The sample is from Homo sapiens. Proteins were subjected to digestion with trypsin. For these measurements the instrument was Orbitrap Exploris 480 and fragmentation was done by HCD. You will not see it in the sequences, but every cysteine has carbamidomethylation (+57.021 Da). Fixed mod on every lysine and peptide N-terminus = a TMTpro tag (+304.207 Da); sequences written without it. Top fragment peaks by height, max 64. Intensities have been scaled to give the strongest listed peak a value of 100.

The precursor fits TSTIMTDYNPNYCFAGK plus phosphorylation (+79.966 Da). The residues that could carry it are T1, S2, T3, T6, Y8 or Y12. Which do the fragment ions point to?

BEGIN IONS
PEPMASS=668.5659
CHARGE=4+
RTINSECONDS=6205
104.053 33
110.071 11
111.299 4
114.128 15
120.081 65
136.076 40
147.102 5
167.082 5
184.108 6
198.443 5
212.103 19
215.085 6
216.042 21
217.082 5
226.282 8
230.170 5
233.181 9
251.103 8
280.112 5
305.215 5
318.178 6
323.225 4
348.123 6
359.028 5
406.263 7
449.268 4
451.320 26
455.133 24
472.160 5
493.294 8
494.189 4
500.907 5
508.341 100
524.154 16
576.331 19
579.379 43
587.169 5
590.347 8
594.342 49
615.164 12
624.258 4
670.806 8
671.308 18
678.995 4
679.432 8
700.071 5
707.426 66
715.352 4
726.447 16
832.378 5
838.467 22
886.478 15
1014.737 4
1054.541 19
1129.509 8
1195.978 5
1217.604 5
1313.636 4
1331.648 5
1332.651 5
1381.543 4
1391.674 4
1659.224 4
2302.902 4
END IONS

Y12 accounts for y8++ at 670.806, y6 at 1129.509 and b9 at 1331.648, which Y8 cannot do. On the basis of y8++ at 670.806, b7 at 1054.541 and y6 at 1129.509, the site that fits is Y12, not T6. The site that agrees with b3 at 594.342, b4 at 707.426 and b5 at 838.467 is Y12 and not T3. Answer: Y12 (TSTIMTDYNPNY[Phospho]CFAGK).

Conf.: 99%
What each peak is:
508.341	y2
707.426	b4
120.081	imm(F)
594.342	b3
579.379	y3
136.076	imm(Y)
104.053	imm(M)
451.320	y1
455.133	internal-PNY[Phospho]
838.467	b5
216.042	imm(Y(ph))
212.103	internal-NP
576.331	b3-H2O
1054.541	b7
726.447	y4
886.478	y5
615.164	internal-PNY[Phospho]C
670.806	y8++
1129.509	y6
679.432	a4
493.294	b2
406.263	b1
184.108	internal-NP-CO
348.123	internal-MTD
305.215	cleaved tag
1332.651	b9 M+1
1331.648	b9
1217.604	b8
217.082	internal-TD
1313.636	b9-H2O
494.189	internal-TDYN